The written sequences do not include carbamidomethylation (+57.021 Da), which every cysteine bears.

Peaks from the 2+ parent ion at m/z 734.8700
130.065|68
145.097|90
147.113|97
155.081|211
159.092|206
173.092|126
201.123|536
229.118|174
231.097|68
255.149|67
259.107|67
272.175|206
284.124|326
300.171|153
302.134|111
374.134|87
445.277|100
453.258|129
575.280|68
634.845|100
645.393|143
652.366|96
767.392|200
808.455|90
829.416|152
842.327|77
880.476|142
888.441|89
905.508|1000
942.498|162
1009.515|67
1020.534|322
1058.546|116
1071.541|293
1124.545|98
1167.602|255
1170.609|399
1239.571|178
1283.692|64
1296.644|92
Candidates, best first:
* ATEFDPYSLNLAK, probability 99%
Mods: none | Share of listed intensity explained: 54% | Cleavages seen: 8 of 12 | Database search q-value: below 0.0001 | Observed mass: 1467.725 Da | Residues whose order the peaks leave open: A1-T2, S8-L9, N10-A12
Peaks accounted for:
mz,ion
147.113,y1
445.277,y4
645.393,y6
808.455,y7
905.508,y8
453.258,y8++
1020.534,y9
1167.602,y10
1296.644,y11
173.092,b2
302.134,b3
201.123,y2-NH3
155.081,b2-H2O
284.124,b3-H2O
145.097,a2
231.097,internal TE
575.280,internal PYSLN
Apparently also in the isolation window: DLDDEIDTQYLK (2+, m/z 734.35): b2 229.118, y5 652.366, y6 767.392, y7 880.476, y8 1009.515, y9 1124.545, y10 1239.571

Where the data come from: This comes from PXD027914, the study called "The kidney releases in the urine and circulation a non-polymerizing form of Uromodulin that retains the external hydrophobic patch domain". Conditions of this sample: organism: Homo sapiens; method: Orbitrap Fusion Lumos, trypsin digest, EThcD. The proteins were cleaved with trypsin. The technique used to fragment the peptides was HCD.